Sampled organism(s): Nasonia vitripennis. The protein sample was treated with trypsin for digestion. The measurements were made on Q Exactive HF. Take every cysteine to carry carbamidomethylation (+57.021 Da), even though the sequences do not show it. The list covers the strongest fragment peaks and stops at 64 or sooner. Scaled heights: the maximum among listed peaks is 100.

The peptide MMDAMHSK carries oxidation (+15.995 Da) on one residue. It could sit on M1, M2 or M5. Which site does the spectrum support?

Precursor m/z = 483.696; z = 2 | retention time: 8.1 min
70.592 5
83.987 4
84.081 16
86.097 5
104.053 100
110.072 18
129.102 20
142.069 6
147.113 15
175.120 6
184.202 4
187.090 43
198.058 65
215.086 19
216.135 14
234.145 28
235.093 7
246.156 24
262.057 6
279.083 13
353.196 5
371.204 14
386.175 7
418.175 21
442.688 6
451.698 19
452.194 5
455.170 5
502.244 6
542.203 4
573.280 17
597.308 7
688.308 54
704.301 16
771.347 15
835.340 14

Localized to M2: MM[+15.9949]DAMHSK. Agreement with y7^2 at 418.175 and y7 at 835.340 is found for M2 but not for M1. The site that agrees with b2 at 279.083, y5 at 573.280 and y6 at 688.308 is M2 and not M5.

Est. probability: 99%
Assignments: 84.081 (imm(K-NH3)); 104.053 (imm(M)); 110.072 (imm(H)); 129.102 (y1-H2O); 147.113 (y1); 215.086 (b2-CH4SO); 216.135 (y2-H2O); 234.145 (y2); 279.083 (b2); 353.196 (y3-H2O); 371.204 (y3); 386.175 (y7-CH4SO^2); 418.175 (y7^2); 451.698 (parent-CH4SO^2); 455.170 (internal DAMH); 502.244 (y4); 573.280 (y5); 688.308 (y6); 771.347 (y7-CH4SO); 835.340 (y7)